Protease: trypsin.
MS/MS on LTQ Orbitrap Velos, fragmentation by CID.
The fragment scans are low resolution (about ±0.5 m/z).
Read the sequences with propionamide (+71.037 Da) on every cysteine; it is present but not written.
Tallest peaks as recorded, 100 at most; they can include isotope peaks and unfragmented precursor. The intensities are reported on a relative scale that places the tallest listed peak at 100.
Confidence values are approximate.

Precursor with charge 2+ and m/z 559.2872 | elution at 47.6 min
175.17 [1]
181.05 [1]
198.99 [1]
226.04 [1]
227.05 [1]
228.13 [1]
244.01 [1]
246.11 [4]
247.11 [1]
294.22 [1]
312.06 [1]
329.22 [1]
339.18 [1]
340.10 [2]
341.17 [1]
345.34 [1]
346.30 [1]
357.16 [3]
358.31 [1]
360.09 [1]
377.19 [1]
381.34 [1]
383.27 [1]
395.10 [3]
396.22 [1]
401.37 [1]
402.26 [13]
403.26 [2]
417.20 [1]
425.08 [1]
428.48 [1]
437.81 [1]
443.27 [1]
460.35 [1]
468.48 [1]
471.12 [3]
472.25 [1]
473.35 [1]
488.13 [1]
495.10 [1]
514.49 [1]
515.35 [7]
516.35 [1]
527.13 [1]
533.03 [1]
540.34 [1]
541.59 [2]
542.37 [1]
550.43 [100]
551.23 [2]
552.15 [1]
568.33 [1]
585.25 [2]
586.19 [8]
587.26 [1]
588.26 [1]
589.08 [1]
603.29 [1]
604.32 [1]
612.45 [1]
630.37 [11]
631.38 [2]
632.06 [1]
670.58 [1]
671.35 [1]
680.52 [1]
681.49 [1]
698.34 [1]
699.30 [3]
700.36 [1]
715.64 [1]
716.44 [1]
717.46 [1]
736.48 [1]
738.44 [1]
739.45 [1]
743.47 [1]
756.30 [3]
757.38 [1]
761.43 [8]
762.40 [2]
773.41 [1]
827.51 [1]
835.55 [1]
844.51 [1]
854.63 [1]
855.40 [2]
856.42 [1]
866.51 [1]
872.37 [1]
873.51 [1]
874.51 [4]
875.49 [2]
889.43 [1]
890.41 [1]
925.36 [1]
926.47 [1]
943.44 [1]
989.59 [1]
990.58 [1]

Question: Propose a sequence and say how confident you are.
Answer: QDIMDLGVAR (99%)

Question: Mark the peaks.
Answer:
246.11	y2
402.26	y4
515.35	y5
630.37	y6
761.43	y7
874.51	y8
357.16	b3
471.12	b4-NH3
585.25	b5-H2O
586.19	b5-NH3
699.30	b6-NH3
756.30	b7-NH3
550.43	precursor-H2O²⁺
358.31	b3 iso1
403.26	y4 iso1
472.25	b4-NH3 iso1
516.35	y5 iso1
587.26	b5-NH3 iso1
631.38	y6 iso1
700.36	b6-NH3 iso1
757.38	b7-NH3 iso1
762.40	y7 iso1
875.49	y8 iso1

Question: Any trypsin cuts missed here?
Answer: The peptide contains none.

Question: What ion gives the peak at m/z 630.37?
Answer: That peak, m/z 630.37, is y6: the last 6 residues (DLGVAR), charge 1+.

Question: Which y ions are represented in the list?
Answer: y2, y4, y5, y6, y7 and y8.